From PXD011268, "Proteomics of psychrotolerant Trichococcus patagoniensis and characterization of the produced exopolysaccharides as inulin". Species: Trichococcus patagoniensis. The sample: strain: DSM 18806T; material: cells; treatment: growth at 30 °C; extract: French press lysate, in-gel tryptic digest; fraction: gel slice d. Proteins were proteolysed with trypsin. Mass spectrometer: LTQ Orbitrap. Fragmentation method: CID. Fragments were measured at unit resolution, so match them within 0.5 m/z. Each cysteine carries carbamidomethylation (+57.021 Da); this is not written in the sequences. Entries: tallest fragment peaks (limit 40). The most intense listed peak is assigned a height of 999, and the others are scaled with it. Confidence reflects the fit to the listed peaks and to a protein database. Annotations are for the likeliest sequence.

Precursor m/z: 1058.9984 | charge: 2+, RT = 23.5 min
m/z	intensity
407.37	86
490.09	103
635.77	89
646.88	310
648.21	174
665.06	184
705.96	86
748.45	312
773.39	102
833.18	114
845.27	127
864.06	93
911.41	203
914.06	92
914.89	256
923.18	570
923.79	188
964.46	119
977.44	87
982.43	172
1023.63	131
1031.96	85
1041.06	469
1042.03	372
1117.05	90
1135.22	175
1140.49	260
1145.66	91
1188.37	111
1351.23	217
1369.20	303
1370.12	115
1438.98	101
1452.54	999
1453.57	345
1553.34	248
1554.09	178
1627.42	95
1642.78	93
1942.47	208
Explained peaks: 490.09 [y4] | 648.21 [b6-NH3] | 665.06 [b6] | 748.45 [y6] | 845.27 [b8-H2O] | 911.41 [y7] | 923.18 [y16++] | 977.44 [b9] | 982.43 [y8] | 1023.63 [y18++] | 1135.22 [b11] | 1140.49 [y10] | 1188.37 [b12-H2O] | 1452.54 [y13] | 1453.57 [y13 13C] | 1627.42 [b15]
Peptide: ATVYETPTNSAAYEESEVR
Probability correct: 90%
Alternative assignments: none close
Modified residues: none | Formula: C90H137N23O36 | Calculated mass: 2115.9597 Da | Matched intensity: 50% | Backbone bonds with an ion: 8 of 18 | Protein: 6-carboxy-5,6,7,8-tetrahydropterin synthase (C8U37_11293, A0A2T5IJ18) | Measured neutral mass: 2115.982 Da